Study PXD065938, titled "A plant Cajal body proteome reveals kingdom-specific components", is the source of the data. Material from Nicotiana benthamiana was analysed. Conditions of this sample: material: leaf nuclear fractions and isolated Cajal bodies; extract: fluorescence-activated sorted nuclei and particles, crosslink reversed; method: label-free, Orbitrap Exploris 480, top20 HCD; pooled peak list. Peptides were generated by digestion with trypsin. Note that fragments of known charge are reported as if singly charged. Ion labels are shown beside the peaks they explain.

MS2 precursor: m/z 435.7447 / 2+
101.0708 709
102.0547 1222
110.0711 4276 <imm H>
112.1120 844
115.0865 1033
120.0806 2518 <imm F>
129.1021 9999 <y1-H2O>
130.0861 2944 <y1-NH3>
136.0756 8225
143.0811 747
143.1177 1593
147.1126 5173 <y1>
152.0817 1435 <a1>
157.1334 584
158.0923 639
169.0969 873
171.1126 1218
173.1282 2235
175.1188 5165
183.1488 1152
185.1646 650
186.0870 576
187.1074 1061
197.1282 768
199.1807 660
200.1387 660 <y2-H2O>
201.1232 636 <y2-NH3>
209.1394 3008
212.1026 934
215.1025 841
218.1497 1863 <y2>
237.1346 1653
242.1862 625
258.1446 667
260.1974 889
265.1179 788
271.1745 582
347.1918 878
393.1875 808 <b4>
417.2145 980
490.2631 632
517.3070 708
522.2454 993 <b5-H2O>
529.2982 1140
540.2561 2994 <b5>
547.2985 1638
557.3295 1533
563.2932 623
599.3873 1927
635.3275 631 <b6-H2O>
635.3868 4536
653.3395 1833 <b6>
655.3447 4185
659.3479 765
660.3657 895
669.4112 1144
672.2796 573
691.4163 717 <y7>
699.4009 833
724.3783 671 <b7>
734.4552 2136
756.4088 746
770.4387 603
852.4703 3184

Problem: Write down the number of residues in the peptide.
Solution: Residues: 8.

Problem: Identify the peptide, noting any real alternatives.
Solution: (+42.01)-HGGVFIAK
Certainty: strong, 85%

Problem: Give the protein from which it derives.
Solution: Mediator of RNA polymerase II transcription subunit 36a-like (LOC104225275, A0A1U7W5N2, Nicotiana sylvestris), residues 83 to 90; it is shared, with other genes numbering 2.